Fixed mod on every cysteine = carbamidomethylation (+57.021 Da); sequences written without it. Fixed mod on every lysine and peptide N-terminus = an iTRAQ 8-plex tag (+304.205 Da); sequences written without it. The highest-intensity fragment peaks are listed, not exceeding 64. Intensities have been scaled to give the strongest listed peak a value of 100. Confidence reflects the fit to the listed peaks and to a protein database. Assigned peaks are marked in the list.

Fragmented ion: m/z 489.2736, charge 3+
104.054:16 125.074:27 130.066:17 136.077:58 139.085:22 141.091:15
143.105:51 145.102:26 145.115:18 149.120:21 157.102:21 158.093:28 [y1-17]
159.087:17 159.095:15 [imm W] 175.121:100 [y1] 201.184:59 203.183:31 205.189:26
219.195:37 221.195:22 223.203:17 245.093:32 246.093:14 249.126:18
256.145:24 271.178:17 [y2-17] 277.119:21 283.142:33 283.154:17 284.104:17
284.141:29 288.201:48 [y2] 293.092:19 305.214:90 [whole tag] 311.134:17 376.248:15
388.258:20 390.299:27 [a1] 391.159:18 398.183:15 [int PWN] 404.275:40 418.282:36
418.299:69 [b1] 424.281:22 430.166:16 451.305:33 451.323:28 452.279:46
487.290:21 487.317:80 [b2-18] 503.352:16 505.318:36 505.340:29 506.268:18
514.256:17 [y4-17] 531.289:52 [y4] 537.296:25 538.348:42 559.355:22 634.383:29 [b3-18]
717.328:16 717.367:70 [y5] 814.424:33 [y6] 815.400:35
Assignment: ISFPWNEIR
P(correct): 0.99
Not ruled out: nothing close
Molecular formula: C62[13C]7H104N17[15N]O17
Calculated monoisotopic mass: 1464.8032 Da
Precursor error: -2.9 ppm
Share of listed intensity explained: 35%
Bond coverage: 6 of 8
Protein match: FERM domain-containing protein (NF2, A0ABI7Z4I3)
Residues: 254-262
Stretches of unproven order: S2-F3, N6-E7

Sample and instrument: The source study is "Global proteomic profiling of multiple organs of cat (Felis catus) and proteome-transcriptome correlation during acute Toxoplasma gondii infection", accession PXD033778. The sample comes from Felis catus. Experimental condition: time: 7 days post-infection. Protease used: trypsin. Mass spectrometer used: TripleTOF 5600.